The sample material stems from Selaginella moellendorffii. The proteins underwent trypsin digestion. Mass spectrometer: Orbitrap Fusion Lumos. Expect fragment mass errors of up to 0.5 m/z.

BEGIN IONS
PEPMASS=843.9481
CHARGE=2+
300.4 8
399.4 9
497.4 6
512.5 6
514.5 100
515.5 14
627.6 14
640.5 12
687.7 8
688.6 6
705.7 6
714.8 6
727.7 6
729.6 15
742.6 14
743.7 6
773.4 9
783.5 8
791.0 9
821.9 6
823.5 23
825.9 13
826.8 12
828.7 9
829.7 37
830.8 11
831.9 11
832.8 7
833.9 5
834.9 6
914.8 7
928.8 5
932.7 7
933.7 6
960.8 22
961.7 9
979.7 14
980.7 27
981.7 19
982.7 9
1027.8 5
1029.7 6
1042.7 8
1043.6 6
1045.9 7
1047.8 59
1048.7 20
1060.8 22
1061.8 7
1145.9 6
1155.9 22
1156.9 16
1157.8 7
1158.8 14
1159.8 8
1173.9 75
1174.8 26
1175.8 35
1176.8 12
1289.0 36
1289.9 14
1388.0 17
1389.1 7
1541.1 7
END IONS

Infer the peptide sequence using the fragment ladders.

The precursor at m/z 843.9481, charge 2+, has a neutral mass of 1685.882 Da.

y series, reading in from the C-terminus, initial value water plus a proton (19.018):
y ion 514.5: +495.5 = a gap, left open
y ion 627.6: +113.1 = L/I
y ion 742.6: +115.0 = D
y ion 829.7: +87.1 = S
y ion 960.8: +131.1 = M
y ion 1047.8: +87.0 = S
y ion 1175.8: +128.0 = K/Q
y ion 1289.0: +113.2 = L/I
y ion 1388.0: +99.0 = V
Between the last y ion and the whole peptide (MH+): 298.9 = a gap, perhaps L/I + W

For the b series, read from the N-terminus and start from a proton (1.007):
b2 300.4: +299.4 = a gap, perhaps L/I + W
b3 399.4: +99.0 = V
b4 512.5: +113.1 = L/I
b5 640.5: +128.0 = K/Q
b6 727.7: +87.2 = S
b ion 1060.8: +333.1 = a gap, perhaps F + W, or M(+15.99) + W
b ion 1173.9: +113.1 = L/I
b ion 1541.1: +367.2 = a gap, left open
From the final b ion to the full peptide (MH+, water subtracted): 127.8 = K/Q

Result: <gap 299.4>VL(K/Q)SMSDL<gap 367.2>(K/Q), incomplete where a mass is shown. I and L are not distinguished.

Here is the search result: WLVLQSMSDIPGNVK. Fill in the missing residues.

- WL: calculated 299.163, observed 299.4
- PGNV: calculated 367.186, observed 367.2
The whole peptide comes to 1685.881 Da, against 1685.882 measured.

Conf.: 99%
Fragment assignments: 300.4 -> b2; 399.4 -> b3; 512.5 -> b4; 514.5 -> y5; 515.5 -> y5 iso1; 627.6 -> y6; 640.5 -> b5; 727.7 -> b6; 742.6 -> y7; 743.7 -> y7 iso1; 829.7 -> y8; 830.8 -> y8 iso1; 928.8 -> b8-NH3; 960.8 -> y9; 961.7 -> y9 iso1; 1029.7 -> y10-H2O; 1042.7 -> b9-H2O; 1043.6 -> b9-H2O iso1; 1047.8 -> y10; 1048.7 -> y10 iso1; 1060.8 -> b9; 1061.8 -> b9 iso1; 1145.9 -> a10; 1155.9 -> b10-H2O; 1158.8 -> y11-NH3; 1159.8 -> y11-NH3 iso1; 1173.9 -> b10; 1174.8 -> b10 iso1; 1175.8 -> y11; 1176.8 -> y11 iso1; 1289.0 -> y12; 1289.9 -> y12 iso1; 1388.0 -> y13; 1389.1 -> y13 iso1; 1541.1 -> b14